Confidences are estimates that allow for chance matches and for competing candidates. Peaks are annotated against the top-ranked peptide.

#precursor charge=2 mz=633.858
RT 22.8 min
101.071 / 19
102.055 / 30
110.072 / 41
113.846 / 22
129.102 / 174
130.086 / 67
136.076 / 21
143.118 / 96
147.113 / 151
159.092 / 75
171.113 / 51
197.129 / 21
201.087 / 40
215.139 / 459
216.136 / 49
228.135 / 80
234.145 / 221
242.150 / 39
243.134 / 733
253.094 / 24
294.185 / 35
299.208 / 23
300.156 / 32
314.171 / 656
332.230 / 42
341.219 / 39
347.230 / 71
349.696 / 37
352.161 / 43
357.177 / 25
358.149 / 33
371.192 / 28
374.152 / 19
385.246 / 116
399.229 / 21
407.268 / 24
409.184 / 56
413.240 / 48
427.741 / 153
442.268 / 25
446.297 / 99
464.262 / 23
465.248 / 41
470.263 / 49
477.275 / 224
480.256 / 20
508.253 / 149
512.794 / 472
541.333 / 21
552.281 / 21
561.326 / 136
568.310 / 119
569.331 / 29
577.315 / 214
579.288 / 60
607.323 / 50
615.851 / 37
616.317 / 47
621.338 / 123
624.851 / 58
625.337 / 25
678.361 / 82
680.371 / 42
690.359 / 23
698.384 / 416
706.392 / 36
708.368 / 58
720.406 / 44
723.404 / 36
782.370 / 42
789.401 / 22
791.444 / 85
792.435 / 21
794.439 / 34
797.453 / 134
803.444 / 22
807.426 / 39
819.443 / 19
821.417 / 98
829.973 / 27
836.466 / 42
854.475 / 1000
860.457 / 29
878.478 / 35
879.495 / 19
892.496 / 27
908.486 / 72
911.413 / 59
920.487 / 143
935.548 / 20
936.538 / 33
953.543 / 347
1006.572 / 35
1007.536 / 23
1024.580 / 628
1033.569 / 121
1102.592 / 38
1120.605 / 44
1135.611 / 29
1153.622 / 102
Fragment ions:
147.113 → y1
234.145 → y2
347.230 → y3
446.297 → y4
561.326 → y5
698.384 → y6
349.696 → y6++
797.453 → y7
399.229 → y7++
854.475 → y8
427.741 → y8++
953.543 → y9
477.275 → y9++
1024.580 → y10
512.794 → y10++
1153.622 → y11
577.315 → y11++
243.134 → b2
314.171 → b3
413.240 → b4
470.263 → b5
569.331 → b6
706.392 → b7
821.417 → b8
920.487 → b9
1033.569 → b10
1120.605 → b11
129.102 → y1-H2O
130.086 → y1-NH3
216.136 → y2-H2O
680.371 → y6-H2O
836.466 → y8-H2O
1006.572 → y10-H2O
1135.611 → y11-H2O
568.310 → y11-H2O++
1102.592 → b11-H2O
215.139 → a2
385.246 → a4
442.268 → a5
541.333 → a6
892.496 → a9
624.851 → parent-H2O++
143.118 → AV-CO internal
171.113 → AV internal
201.087 → EA internal
228.135 → AVG internal
253.094 → HD internal
300.156 → EAV internal
352.161 → VHD internal
357.177 → EAVG internal
409.184 → GVHD internal
465.248 → HDVL internal
102.055 → E immonium
110.072 → H immonium
Putative IDs:
* LEAVGVHDVLSK, secure, 99%
Calculated mass: 1265.6980 Da; Share of listed intensity explained: 82%; Protein: Small ribosomal subunit protein uS5 (rpsE, F0RF09)

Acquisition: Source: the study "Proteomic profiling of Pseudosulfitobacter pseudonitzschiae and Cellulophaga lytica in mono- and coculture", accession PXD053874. The study covers Cellulophaga lytica and Pseudosulfitobacter pseudonitzschiae. For digestion, trypsin was used. Mass spectrometer Orbitrap Exploris 480, fragmentation HCD.